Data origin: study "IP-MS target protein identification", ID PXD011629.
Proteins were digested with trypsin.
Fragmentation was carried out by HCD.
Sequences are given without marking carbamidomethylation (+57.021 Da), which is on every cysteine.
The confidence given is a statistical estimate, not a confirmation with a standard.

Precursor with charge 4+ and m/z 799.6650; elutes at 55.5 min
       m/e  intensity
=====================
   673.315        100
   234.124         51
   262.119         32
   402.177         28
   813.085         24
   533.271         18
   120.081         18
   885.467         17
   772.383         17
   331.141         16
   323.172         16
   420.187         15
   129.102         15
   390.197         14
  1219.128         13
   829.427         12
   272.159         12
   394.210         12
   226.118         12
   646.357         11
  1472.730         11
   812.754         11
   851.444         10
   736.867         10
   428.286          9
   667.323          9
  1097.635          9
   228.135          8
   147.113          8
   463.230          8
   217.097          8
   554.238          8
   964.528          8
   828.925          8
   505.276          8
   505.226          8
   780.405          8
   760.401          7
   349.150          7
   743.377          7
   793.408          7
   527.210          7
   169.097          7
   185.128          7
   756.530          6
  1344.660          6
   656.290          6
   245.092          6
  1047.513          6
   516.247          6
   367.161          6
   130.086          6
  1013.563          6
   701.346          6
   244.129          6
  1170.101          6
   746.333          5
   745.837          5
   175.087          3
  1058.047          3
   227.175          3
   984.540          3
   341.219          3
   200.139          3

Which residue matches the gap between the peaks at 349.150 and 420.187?
The interval measures 71.037 and matches alanine (A), residue mass 71.037.

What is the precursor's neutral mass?
Mass (neutral) 3194.631 Da, computed as (m/z − 1.00728) × 4.

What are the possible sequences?
NFSAIINPPQACILAIGASEDKLVPADNEK
Certainty: high
Alternatives: none found

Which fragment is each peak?
673.315 is y6, 234.124 is a2, 262.119 is b2, 402.177 is b4-H2O, 813.085 is y23 3+ isotope, 533.271 is b5, 120.081 is imm(F), 885.467 is y8, 772.383 is y7, 331.141 is b3-H2O, 323.172 is int. PPQ, 420.187 is b4, 129.102 is y1-H2O, 390.197 is y3, 829.427 is y16 2+ isotope, 272.159 is int. SAI, 394.210 is int. PPQA, 226.118 is int. PQ, 646.357 is b6, 1472.730 is y14, 812.754 is y23 3+, 736.867 is y14 2+, 667.323 is int. PPQACI, 228.135 is int. IN, 147.113 is y1, 554.238 is int. PPQAC, 828.925 is y16 2+, 505.276 is a5, 505.226 is y4, 780.405 is y22 3+, 760.401 is b7, 349.150 is b3, 743.377 is b7-NH3, 793.408 is y15 2+, 527.210 is int. PADNE, 169.097 is int. PA, 185.128 is int. AI, 1344.660 is y12, 656.290 is y6-NH3, 245.092 is b2-NH3, 516.247 is b5-NH3, 130.086 is y1-NH3, 1013.563 is y9, 244.129 is int. DK, 1170.101 is y22 2+, 227.175 is int. II, 341.219 is int. IIN, 200.139 is int. IN-CO

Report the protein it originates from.
Dihydrolipoyllysine-residue acetyltransferase component of pyruvate dehydrogenase complex, mitochondrial (DLAT, P10515, Homo sapiens), residues 575 to 604.

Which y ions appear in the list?
y1, y3, y4, y6, y7, y8, y9, y12, y14, y15, y16, y22 and y23.

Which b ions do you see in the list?
b2, b3, b4, b5, b6 and b7.

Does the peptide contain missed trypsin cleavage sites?
Cleavage was missed after K22, for a total of 1.